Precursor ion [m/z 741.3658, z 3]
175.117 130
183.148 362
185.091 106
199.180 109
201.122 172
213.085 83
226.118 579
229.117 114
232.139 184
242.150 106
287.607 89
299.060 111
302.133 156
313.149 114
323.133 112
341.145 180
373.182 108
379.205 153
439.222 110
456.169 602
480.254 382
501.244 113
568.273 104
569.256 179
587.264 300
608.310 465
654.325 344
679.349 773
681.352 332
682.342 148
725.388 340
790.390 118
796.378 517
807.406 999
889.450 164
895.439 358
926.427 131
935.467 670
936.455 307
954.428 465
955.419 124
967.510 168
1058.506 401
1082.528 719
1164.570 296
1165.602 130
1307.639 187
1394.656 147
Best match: ETQDLLQSPQFQQAQTFGR
ID confidence: 99%
Modified residues: none
Molecular formula: C96H148N28O33
Calculated monoisotopic mass: 2221.0764 Da
Precursor mass error: -0.4 ppm
Share of listed intensity explained: 63%
From protein: Phospholipid-transporting ATPase DNF1 (DNF1, P32660)
Protein positions: 1499-1517
Species: Saccharomyces cerevisiae
Peak assignments:
175.117 130 y1
183.148 362 ?
185.091 106 int(SP)
199.180 109 ?
201.122 172 int(DL-28)
213.085 83 b2-18
226.118 579 int(PQ)
229.117 114 int(DL)
232.139 184 y2
242.150 106 int(LQ)
287.607 89 ?
299.060 111 ?
302.133 156 ?
313.149 114 int(QSP)
323.133 112 ?
341.145 180 b3-18
373.182 108 int(PQF)
379.205 153 y3
439.222 110 ?
456.169 602 b4-18
480.254 382 y4
501.244 113 int(PQFQ)
568.273 104 ?
569.256 179 b5-18
587.264 300 b5
608.310 465 y5
654.325 344 y11^2
679.349 773 y6
681.352 332 ?
682.342 148 b6-18
725.388 340 ?
790.390 118 y7-17
796.378 517 ?
807.406 999 y7
889.450 164 ?
895.439 358 ?
926.427 131 ?
935.467 670 y8
936.455 307 ?
954.428 465 ?
955.419 124 ?
967.510 168 ?
1058.506 401 ?
1082.528 719 y9
1164.570 296 ?
1165.602 130 ?
1307.639 187 y11
1394.656 147 y12

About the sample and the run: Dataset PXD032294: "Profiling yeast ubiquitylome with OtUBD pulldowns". Sample: Saccharomyces cerevisiae. Proteolysis was carried out with trypsin. Spectra from Q Exactive.